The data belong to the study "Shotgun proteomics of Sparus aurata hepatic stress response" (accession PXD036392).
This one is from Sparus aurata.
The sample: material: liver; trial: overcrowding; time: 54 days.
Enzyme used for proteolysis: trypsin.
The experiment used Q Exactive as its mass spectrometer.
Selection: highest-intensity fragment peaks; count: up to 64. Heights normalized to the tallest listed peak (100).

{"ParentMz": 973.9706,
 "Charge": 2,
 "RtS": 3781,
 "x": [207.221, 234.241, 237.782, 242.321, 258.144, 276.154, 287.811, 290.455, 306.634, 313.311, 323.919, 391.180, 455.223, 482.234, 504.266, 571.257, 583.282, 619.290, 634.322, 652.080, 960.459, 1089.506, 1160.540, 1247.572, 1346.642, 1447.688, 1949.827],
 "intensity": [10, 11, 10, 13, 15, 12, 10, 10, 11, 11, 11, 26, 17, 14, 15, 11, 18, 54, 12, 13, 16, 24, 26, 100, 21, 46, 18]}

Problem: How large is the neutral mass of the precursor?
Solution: Neutral mass: 1945.927 Da; formula: (m/z − 1.00728) × 2.

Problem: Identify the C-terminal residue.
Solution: Lysine, i.e. K.

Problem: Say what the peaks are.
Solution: 1247.572 [y11]; 619.290 [y5]; 1447.688 [y13]; 391.180 [y3]; 1160.540 [y10]; 1089.506 [y9]; 1346.642 [y12]; 583.282 [b7-H2O]; 960.459 [y8]; 258.144 [y2-H2O]; 504.266 [y4]; 482.234 [b6-H2O]; 276.154 [y2]

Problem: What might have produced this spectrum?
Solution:
1) GGLSGQTVSAENNIDIDEK [very high, 99%]

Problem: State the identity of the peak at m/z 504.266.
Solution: That peak, m/z 504.266, is y4: the last 4 residues (IDEK), charge 1+.

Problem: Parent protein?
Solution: Eukaryotic translation initiation factor 4E family member 3 (EIF4E3, A0A671XNK0), residues 73 to 91.